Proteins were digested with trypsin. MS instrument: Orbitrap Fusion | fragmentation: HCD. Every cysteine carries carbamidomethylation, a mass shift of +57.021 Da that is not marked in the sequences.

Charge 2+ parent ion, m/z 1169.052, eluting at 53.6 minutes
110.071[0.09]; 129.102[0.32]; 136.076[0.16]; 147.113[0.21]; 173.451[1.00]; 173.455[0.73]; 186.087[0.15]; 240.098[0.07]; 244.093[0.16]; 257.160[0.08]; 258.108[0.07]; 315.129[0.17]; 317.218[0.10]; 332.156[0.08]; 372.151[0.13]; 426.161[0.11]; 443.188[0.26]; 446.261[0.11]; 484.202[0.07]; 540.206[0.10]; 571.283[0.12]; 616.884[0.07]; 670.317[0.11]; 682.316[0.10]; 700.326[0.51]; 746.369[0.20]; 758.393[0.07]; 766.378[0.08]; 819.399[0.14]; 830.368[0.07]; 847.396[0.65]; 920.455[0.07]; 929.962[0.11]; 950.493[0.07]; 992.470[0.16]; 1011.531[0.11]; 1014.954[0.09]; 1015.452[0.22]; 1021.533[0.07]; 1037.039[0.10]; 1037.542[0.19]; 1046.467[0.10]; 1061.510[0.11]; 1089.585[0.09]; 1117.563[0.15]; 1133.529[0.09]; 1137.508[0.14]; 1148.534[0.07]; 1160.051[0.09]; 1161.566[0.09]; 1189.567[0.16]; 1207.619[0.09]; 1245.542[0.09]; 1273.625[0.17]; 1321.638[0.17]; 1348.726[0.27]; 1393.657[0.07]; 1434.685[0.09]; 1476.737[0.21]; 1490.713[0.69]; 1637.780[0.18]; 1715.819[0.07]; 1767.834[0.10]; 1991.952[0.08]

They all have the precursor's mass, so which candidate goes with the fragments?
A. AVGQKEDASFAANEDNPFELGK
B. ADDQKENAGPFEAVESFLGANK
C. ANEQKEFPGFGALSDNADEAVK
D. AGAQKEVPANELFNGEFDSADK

Result: C, ANEQKEFPGFGALSDNADEAVK. b and y ion matches: 4 for A, 2 for B, 19 for C and 3 for D.

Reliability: 99%
Peak identities: 1490.71 is y(15), 847.40 is b(7), 700.33 is b(6), 129.10 is y(1)-H2O, 443.19 is b(4), 147.11 is y(1), 746.37 is y(7), 1637.78 is y(16), 315.13 is b(3), 244.09 is int(NE), 1189.57 is y(12), 186.09 is b(2), 819.40 is y(16)^2+, 372.15 is int(NEQ), 571.28 is b(5), 1061.51 is y(10), 426.16 is b(4)-NH3, 446.26 is y(4), 317.22 is y(3), 1046.47 is b(20)^2+, 682.32 is b(6)-H2O, 1133.53 is y(21)^2+, 1160.05 is p-H2O^2+, 257.16 is int(QK), 240.10 is int(EQ-H2O), 1393.66 is y(14), 830.37 is b(7)-NH3, 258.11 is int(EQ), 1148.53 is b(10)